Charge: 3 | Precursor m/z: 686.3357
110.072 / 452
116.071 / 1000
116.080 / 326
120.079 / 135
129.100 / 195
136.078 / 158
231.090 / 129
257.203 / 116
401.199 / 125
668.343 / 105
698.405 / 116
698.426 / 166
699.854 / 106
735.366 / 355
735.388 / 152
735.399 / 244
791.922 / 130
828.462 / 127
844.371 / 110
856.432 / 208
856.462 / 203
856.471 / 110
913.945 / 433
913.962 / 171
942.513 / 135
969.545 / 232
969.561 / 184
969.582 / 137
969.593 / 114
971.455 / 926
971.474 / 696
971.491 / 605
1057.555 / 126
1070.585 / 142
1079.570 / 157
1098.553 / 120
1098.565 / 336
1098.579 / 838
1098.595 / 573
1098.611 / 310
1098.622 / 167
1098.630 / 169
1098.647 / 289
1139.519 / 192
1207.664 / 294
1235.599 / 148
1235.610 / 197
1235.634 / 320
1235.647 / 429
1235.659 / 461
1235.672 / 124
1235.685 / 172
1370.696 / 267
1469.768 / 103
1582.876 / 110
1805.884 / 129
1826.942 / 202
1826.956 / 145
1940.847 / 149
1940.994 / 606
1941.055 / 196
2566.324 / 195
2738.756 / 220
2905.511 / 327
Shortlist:
* GVEDVRTVLEHYALEDDP, high, 99%
Mods: none
Formula: C89H137N23O33
Theoretical neutral mass: 2055.9749 Da
Precursor error: +5.0 ppm
Intensity explained: 38%
Bond coverage: 10 of 17
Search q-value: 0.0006
Protein match: Mitochondrial import inner membrane translocase subunit TIM50 (TIMM50, Q3ZCQ8)
Taxon: Homo sapiens
What each peak is: y1 at 116.07 | y2 at 231.09 | b8 at 856.46 | b9 at 969.55 | b10 at 1098.58 | b11 at 1235.63 | b12 2+ at 699.85 | b13 at 1469.77 | b13 2+ at 735.37 | b14 at 1582.88 | b14 2+ at 791.92 | b15 2+ at 856.43 | b16 at 1826.94 | b16 2+ at 913.95 | b17 2+ at 971.46 | a2 at 129.10 | a8 at 828.46 | a10 at 1070.59 | imm(H) at 110.07 | imm(Y) at 136.08

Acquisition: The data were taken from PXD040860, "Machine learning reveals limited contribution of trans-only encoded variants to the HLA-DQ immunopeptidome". The sample under study is from Homo sapiens. Conditions of this sample: run type: fraction series; strain: IHW09060; material: HLA-homozygous B lymphoblastoid cells; medium: RPMI with 15% fetal bovine serum and sodium pyruvate; extract: HLA-DQ-bound peptides (SPVL3 antibody affinity eluate); fraction: RP-HPLC fraction 24. Undigested sample; no protease applied. Note that the instrument was TripleTOF 5600.